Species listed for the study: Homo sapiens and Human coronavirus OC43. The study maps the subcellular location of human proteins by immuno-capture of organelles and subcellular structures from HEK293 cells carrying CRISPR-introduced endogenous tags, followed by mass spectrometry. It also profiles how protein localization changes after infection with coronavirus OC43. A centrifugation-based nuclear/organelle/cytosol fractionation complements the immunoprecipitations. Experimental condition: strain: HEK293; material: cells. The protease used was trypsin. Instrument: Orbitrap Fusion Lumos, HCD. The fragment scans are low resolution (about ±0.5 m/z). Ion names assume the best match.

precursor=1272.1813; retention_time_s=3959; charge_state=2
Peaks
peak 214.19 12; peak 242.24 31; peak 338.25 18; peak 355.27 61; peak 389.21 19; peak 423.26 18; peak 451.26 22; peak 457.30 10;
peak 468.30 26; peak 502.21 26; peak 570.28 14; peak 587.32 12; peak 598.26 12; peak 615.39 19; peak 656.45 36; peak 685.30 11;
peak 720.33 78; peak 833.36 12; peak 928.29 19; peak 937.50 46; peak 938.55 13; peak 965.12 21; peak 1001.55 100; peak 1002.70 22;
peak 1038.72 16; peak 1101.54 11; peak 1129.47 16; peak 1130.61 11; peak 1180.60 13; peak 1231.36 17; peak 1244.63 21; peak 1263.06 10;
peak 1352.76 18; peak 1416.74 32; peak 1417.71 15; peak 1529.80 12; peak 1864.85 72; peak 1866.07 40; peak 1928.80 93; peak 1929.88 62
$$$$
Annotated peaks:
423.26: y3 +TM(ox)R
720.33: y6 +PSL
833.36: y7 +L
1001.55: y9 +PA
1244.63: y12 +SGV
1416.74: y14 +GD
1529.80: y15 +I
1928.80: y19
965.12: y19²⁺
1038.72: y20²⁺ +F
242.24: b2 +QL
355.27: b3 +L
468.30: b4 +L
615.39: b5 +F
338.25: b3-NH3
451.26: b4-NH3
598.26: b5-NH3
214.19: a2
587.32: a5
1263.06: precursor-H2O²⁺
1002.70: y9 13C
1417.71: y14 13C
1929.88: y19 13C
Candidate sequences:
- QLLLFPNSTIGDSGVPALPSLTM(ox)R (probable, 90%)
Elemental formula: C113H187N29O35S
Precursor mass error: +0.6 ppm
Share of listed intensity explained: 65%
Protein's organism: Homo sapiens
Neutral mass: 2542.348 Da
Stretches of unproven order: Q1-L2, P6-T9, G11-D12, S13-V15, P16-A17, P19-L21, T22-R24